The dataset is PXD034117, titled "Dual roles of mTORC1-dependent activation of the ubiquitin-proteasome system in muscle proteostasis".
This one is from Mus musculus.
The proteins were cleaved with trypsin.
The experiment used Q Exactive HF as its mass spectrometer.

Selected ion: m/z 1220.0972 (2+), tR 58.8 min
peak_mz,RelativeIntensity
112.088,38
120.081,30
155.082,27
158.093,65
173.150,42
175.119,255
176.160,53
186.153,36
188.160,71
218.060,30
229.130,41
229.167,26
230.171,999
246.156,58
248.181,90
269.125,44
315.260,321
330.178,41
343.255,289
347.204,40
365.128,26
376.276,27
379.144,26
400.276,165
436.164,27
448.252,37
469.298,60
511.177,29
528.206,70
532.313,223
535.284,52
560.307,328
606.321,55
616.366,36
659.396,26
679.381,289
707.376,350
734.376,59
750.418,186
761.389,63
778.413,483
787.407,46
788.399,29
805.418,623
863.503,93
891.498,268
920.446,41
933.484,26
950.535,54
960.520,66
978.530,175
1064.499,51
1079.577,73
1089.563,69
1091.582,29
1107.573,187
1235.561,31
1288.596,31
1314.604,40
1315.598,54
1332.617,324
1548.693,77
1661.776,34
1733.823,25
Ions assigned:
230.171 tag ion
805.418 y9
778.413 b5
707.376 b4
560.307 b3
1332.617 y15
315.260 a1
343.255 b1
679.381 a4
891.498 b6
175.119 y1
532.313 a3
1107.573 b8
750.418 a5
978.530 b7
400.276 b2
863.503 a6
1548.693 y17
1079.577 a8
528.206 int. PGNGSD
1089.563 b8-H2O
960.520 b7-H2O
158.093 y1-NH3
734.376 y8
246.156 y2
606.321 y6
1315.598 y15-NH3
950.535 a7
535.284 y5
1064.499 y12
787.407 y9-H2O
269.125 int. PGN
229.130 y2-NH3
330.178 y3-NH3
920.446 y10
347.204 y3
1314.604 y15-H2O
112.088 R-NH3 immonium
448.252 y4
1661.776 y18
1235.561 y14
218.060 int. GC(cam)
120.081 F immonium
155.082 int. PG
436.164 int. GC(cam)FA
379.144 int. C(cam)FA
365.128 int. GC(cam)F
Leading candidate: (tmt)-IGC(cam)FALSEPGNGSDAGAASTTAR
Certainty: 0.99
Modified residues: a TMT 6/10/11-plex tag on the N-terminus and carbamidomethylation on C3
Calculated mass: 2438.1699 Da
Bonds covered: 19 of 22
Protein match: Short-chain specific acyl-CoA dehydrogenase, mitochondrial (Acads, Q07417)
Location: 149-171